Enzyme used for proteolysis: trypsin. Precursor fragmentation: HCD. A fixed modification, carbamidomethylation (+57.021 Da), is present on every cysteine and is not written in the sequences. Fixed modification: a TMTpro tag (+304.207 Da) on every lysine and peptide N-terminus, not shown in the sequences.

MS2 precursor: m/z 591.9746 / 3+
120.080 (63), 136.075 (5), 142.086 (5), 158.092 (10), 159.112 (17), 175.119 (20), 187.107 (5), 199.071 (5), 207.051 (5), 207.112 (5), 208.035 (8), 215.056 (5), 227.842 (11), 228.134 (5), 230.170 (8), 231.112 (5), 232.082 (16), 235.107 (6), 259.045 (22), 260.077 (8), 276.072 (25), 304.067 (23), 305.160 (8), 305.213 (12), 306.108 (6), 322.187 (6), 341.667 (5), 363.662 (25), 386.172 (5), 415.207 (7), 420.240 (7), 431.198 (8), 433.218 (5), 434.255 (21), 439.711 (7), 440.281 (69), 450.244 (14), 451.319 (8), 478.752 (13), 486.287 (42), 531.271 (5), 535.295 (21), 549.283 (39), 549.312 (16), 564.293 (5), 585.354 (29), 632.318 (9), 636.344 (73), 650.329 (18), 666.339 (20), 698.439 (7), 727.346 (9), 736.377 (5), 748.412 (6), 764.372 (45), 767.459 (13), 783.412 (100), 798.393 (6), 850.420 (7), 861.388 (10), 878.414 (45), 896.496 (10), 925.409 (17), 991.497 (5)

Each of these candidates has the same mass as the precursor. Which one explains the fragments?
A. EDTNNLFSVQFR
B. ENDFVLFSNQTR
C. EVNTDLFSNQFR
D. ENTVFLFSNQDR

The peptide is EDTNNLFSVQFR (A). The matched b and y ions number 13 for A, 2 for B, 7 for C and 3 for D.

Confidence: very high, 99%
Annotation: 120.080: F immonium, 158.092: y1-NH3, 159.112: internal-SV-CO, 175.119: y1, 187.107: internal-SV, 207.112: internal-FS-CO, 228.134: internal-NL, 235.107: internal-FS, 305.160: y2-NH3, 305.213: cleaved tag, 322.187: y2, 433.218: y3-NH3, 434.255: b1, 450.244: y3, 531.271: b2-H2O, 549.283: b2, 549.312: y4, 632.318: b3-H2O, 636.344: y5, 650.329: b3, 736.377: a4, 764.372: b4, 783.412: y6, 850.420: a5, 861.388: b5-NH3, 878.414: b5, 896.496: y7, 991.497: b6